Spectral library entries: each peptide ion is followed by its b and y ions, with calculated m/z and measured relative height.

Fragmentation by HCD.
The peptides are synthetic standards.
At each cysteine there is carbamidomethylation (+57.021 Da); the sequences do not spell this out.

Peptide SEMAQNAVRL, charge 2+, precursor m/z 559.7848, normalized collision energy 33
132.102: 0.03 <y1>
217.082: 0.90 <b2>
288.203: 0.20 <y2>
348.122: 0.22 <b3>
350.709: 0.02 <y6^2>
387.271: 0.14 <y3>
419.159: 0.05 <b4>
451.747: 0.02 <y8^2>
458.309: 0.19 <y4>
572.352: 0.54 <y5>
700.410: 0.67 <y6>
732.298: 0.01 <b7>
771.447: 1.00 <y7>
902.488: 0.83 <y8>

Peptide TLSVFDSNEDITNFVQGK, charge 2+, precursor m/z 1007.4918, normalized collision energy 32
147.113: 0.09 <y1>
204.134: 0.52 <y2>
215.139: 1.00 <b2>
302.171: 0.71 <b3>
332.193: 0.69 <y3>
401.239: 0.09 <b4>
431.261: 0.55 <y4>
548.308: 0.05 <b5>
578.330: 0.38 <y5>
663.335: 0.03 <b6>
676.328: 0.05 <y12^2>
692.373: 0.43 <y6>
793.420: 0.68 <y7>
864.410: 0.02 <b8>
906.504: 0.23 <y8>
993.452: 0.03 <b9>
1021.531: 0.34 <y9>
1108.479: 0.03 <b10>
1150.574: 0.18 <y10>
1221.563: 0.02 <b11>
1264.617: 0.17 <y11>
1351.649: 0.32 <y12>
1466.676: 0.35 <y13>
1613.744: 0.35 <y14>
1712.813: 0.03 <y15>
1799.845: 0.05 <y16>

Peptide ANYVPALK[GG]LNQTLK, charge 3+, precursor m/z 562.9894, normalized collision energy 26
147.113: 0.02 <y1>
186.087: 0.12 <b2>
349.151: 0.14 <b3>
361.245: 0.01 <y3>
448.219: 0.02 <b4>
479.788: 0.02 <y7^2>
489.303: 0.02 <y4>
536.330: 0.03 <y8^2>
571.848: 0.01 <y9^2>
603.346: 0.04 <y5>
620.375: 1.00 <y10^2>
669.909: 0.17 <y11^2>
716.430: 0.07 <y6>
751.440: 0.08 <y12^2>
808.462: 0.02 <y13^2>
958.568: 0.04 <y7>
1071.652: 0.02 <y8>
1142.689: 0.01 <y9>
1239.742: 0.05 <y10>

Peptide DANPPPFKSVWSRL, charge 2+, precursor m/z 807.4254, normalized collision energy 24
657.372: 1.00 <y11^2>
714.393: 0.08 <y12^2>
749.912: 0.08 <y13^2>
1216.684: 0.08 <y10>

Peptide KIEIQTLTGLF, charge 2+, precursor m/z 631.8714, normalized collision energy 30
166.086: 1.00 <y1>
242.186: 0.04 <b2>
279.170: 0.35 <y2>
336.192: 0.08 <y3>
357.213: 0.04 <b6^2>
371.229: 0.10 <b3>
413.755: 0.04 <b7^2>
437.239: 0.15 <y4>
464.279: 0.09 <b8^2>
484.313: 0.18 <b4>
492.790: 0.10 <b9^2>
549.332: 0.04 <b10^2>
550.324: 0.04 <y5>
612.372: 0.11 <b5>
651.371: 0.04 <y6>
713.419: 0.19 <b6>
779.430: 0.04 <y7>
826.503: 0.23 <b7>
927.551: 0.22 <b8>
984.572: 0.90 <b9>
1097.656: 0.38 <b10>

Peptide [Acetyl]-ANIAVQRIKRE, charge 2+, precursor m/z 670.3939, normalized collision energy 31
148.060: 0.02 <y1>
228.098: 1.00 <b2>
304.162: 0.23 <y2>
341.182: 0.90 <b3>
351.224: 0.03 <y5^2>
398.227: 0.02 <b7^2>
412.219: 0.62 <b4>
432.257: 0.15 <y3>
464.788: 0.07 <y7^2>
500.307: 0.10 <y8^2>
511.287: 0.10 <b5>
545.341: 0.19 <y4>
556.849: 0.10 <y9^2>
596.867: 0.99 <b10^2>
613.870: 0.09 <y10^2>
701.442: 0.03 <y5>
795.447: 0.19 <b7>
829.500: 0.04 <y6>
908.531: 0.08 <b8>
928.569: 0.05 <y7>
999.606: 0.06 <y8>
1036.626: 0.23 <b9>

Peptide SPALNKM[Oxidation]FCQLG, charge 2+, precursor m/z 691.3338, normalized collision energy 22
185.092: 0.05 <b2>
189.123: 0.07 <y2>
256.129: 0.16 <b3>
317.182: 0.08 <y3>
369.213: 0.13 <b4>
477.213: 0.08 <y4>
483.256: 0.08 <b5>
533.246: 0.04 <b9^2>
563.773: 0.02 <y9^2>
597.276: 0.66 <b10^2>
599.291: 0.05 <y10^2>
611.351: 0.03 <b6>
624.281: 0.01 <y5>
647.818: 0.08 <y11^2>
653.818: 1.00 <b11^2>
758.387: 0.04 <b7>
771.316: 0.02 <y6>
899.411: 0.07 <y7>
905.455: 0.10 <b8>
1013.454: 0.18 <y8>
1065.486: 0.13 <b9>
1126.538: 0.07 <y9>
1193.544: 0.09 <b10>
1197.575: 0.04 <y10>

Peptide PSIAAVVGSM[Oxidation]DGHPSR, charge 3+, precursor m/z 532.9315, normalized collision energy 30
175.119: 0.14 <y1>
185.092: 0.71 <b2>
262.151: 0.04 <y2>
277.146: 0.04 <y5^2>
298.176: 0.39 <b3>
334.659: 0.04 <y6^2>
359.204: 1.00 <y3>
369.213: 0.32 <b4>
408.177: 0.11 <y7^2>
440.250: 0.25 <b5>
451.693: 0.16 <y8^2>
480.204: 0.55 <y9^2>
496.263: 0.06 <y4>
529.738: 0.95 <y10^2>
539.319: 0.25 <b6>
553.284: 0.30 <y5>
579.272: 0.47 <y11^2>
614.791: 0.49 <y12^2>
650.309: 0.61 <y13^2>
668.311: 0.21 <y6>
706.851: 0.28 <y14^2>
750.367: 0.34 <y15^2>
815.346: 0.05 <y7>
902.378: 0.10 <y8>
959.400: 0.79 <y9>
1058.468: 0.38 <y10>
1157.537: 0.11 <y11>

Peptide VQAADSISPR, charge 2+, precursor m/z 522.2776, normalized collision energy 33
175.119: 0.02 <y1>
228.134: 0.32 <b2>
272.172: 0.04 <y2>
299.171: 0.10 <b3>
359.204: 0.09 <y3>
472.288: 0.05 <y4>
472.743: 0.01 <y9^2>
559.320: 0.24 <y5>
674.347: 0.17 <y6>
745.384: 0.26 <y7>
816.421: 1.00 <y8>
944.480: 0.03 <y9>

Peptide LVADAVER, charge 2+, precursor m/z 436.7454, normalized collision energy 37
175.119: 0.46 <y1>
213.160: 0.21 <b2>
304.162: 0.07 <y2>
403.230: 0.07 <y3>
474.267: 0.79 <y4>
589.294: 0.24 <y5>
660.331: 1.00 <y6>
759.400: 0.15 <y7>